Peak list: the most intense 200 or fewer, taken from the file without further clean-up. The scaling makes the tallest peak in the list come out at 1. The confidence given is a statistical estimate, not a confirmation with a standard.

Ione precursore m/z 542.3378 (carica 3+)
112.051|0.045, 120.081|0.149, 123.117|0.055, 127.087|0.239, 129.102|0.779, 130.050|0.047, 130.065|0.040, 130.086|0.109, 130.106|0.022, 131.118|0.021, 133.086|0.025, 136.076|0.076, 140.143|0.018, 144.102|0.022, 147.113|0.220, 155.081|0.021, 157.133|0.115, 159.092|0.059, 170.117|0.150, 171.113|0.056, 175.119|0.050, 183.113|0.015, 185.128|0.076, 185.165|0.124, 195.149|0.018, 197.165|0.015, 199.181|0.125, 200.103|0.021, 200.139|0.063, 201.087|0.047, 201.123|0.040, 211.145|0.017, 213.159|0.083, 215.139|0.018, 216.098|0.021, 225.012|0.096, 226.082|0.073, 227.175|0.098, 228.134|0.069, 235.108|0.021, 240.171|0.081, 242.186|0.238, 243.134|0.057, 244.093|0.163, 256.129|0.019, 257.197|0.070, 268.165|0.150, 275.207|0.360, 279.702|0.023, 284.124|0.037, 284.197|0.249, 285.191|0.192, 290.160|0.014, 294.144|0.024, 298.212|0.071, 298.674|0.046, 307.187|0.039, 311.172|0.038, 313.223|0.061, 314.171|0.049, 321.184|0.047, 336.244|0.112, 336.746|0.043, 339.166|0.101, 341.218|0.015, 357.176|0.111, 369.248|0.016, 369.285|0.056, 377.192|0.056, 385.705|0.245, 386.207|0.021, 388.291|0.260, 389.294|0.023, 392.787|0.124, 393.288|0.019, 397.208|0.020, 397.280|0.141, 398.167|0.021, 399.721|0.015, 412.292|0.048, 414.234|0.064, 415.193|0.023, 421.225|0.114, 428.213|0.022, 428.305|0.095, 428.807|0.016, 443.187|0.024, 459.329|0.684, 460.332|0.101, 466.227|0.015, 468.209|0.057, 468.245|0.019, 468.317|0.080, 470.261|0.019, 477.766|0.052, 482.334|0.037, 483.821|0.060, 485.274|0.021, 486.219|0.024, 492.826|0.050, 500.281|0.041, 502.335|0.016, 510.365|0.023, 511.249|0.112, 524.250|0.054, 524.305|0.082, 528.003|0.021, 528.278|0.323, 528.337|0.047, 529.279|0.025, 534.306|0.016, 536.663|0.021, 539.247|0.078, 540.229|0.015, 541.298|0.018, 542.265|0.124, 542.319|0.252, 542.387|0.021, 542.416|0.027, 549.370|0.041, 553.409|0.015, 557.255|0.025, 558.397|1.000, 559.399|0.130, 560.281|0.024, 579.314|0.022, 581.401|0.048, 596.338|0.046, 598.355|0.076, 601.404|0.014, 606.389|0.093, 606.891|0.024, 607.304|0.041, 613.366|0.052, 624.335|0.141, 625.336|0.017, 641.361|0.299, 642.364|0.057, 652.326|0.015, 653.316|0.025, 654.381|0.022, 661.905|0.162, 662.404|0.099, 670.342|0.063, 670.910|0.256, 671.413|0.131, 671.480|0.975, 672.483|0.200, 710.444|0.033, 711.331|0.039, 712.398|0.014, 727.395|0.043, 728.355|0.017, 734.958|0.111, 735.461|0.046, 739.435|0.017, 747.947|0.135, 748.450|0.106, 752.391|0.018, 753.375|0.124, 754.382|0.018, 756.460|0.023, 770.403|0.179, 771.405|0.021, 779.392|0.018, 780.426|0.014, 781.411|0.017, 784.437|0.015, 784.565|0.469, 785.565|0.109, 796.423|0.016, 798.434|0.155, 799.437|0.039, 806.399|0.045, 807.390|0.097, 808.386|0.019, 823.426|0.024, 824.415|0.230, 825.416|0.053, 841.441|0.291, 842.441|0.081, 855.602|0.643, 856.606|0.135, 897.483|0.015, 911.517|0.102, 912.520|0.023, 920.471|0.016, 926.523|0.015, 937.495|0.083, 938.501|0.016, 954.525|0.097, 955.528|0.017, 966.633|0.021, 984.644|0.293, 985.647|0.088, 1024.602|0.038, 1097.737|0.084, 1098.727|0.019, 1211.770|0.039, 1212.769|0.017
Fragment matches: y1 (147.113), y2 (275.207), y3 (388.291), y4 (459.329), y5 (558.397), y5(2+) (279.702), y6 (671.480), y6(2+) (336.244), y7 (784.565), y7(2+) (392.787), y8 (855.602), y8(2+) (428.305), y9 (984.644), y9(2+) (492.826), y10 (1097.737), y10(2+) (549.370), y11 (1211.770), y11(2+) (606.389), y12(2+) (670.910), y13(2+) (734.958), b2 (285.191), b3 (414.234), b4 (528.278), b5 (641.361), b5(2+) (321.184), b6 (770.403), b6(2+) (385.705), b7 (841.441), b7(2+) (421.225), b8 (954.525), b8(2+) (477.766), b9(2+) (534.306), y1-NH3 (130.086), y9-H2O (966.633), y9-H2O(2+) (483.821), y12-H2O(2+) (661.905), b2-NH3 (268.165), b3-NH3 (397.208), b4-NH3 (511.249), b4-NH3(2+) (256.129), b5-NH3 (624.335), b6-H2O (752.391), b6-NH3 (753.375), b6-NH3(2+) (377.192), b7-H2O (823.426), b7-NH3 (824.415), b8-NH3 (937.495), a1 (129.102), a2 (257.197), a4 (500.281), a5 (613.366), precursor-NH3(3+) (536.663), internal AL-CO (157.133), internal VA (171.113), internal AL (185.128), internal LV-CO (185.165), internal LL-CO (199.181), internal NL-CO (200.139), internal EA (201.087), internal LV (213.159), internal LE-CO (215.139), internal EN-CO (216.098), internal EN-H2O (226.082), internal LL (227.175), internal NL (228.134), internal LK (242.186), internal LE (243.134), internal EN (244.093), internal LVA (284.197), internal ALL (298.212), internal ALK (313.223), internal LEA (314.171), internal ENL-H2O (339.166), internal ENL (357.176), internal ALLV (397.280), internal VALK (412.292), internal NLEA (428.213), internal KENL (485.274), internal ENLE (486.219), y6(2+) isotope (336.746), b6(2+) isotope (386.207), y3 isotope (389.294), y7(2+) isotope (393.288), y8(2+) isotope (428.807), y4 isotope (460.332), b4 isotope (529.279), y5 isotope (559.399), y11(2+) isotope (606.891), b5-NH3 isotope (625.336), b5 isotope (642.364), y12-H2O(2+) isotope (662.404), y12(2+) isotope (671.413), y6 isotope (672.483), y13(2+) isotope (735.461), b6-NH3 isotope (754.382), b6 isotope (771.405), y7 isotope (785.565), b7-NH3 isotope (825.416), b7 isotope (842.441), y8 isotope (856.606), b8-NH3 isotope (938.501), b8 isotope (955.528), y9 isotope (985.647), y11 isotope (1212.769)
Potential peptides:
1. (+43.01)-LKENLEALLVALKK [0.80]

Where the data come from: Protease used: trypsin. Note that the data were acquired on Q Exactive HF with HCD fragmentation.